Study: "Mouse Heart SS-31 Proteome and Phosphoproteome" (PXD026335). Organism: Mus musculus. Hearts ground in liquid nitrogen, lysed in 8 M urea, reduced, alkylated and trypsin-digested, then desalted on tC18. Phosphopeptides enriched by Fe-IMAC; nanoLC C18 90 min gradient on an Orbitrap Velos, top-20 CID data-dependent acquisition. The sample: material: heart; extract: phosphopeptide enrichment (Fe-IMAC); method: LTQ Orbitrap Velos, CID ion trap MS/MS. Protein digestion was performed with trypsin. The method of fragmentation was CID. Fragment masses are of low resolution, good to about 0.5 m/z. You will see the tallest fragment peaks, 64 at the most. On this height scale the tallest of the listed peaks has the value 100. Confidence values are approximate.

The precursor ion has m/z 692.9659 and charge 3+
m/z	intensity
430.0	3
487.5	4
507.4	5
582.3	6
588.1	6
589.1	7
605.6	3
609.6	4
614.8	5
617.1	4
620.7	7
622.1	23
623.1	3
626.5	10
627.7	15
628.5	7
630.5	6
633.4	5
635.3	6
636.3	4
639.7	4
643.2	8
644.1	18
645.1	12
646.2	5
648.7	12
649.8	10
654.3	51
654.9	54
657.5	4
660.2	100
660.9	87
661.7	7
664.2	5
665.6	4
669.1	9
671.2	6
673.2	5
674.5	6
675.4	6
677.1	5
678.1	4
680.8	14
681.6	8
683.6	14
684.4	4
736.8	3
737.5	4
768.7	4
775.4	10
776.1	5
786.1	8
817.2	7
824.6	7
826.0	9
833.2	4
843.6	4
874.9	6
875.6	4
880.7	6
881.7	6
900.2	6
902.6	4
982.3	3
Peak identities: y16+++ = 626.5, y14-H3PO4++ = 775.4, y15-H3PO4++ = 826.0, y11++ or y12-H3PO4++ = 627.7, parent-H3PO4+++ = 660.2
Ranking:
1. ISQTS[Phospho]QVSIDAAHGYS[Phospho]PR (prob. 50%)
2. ISQTSQVS[Phospho]IDAAHGYS[Phospho]PR (prob. 20%)
Localization is not certain.
Neutral mass: 2075.876 Da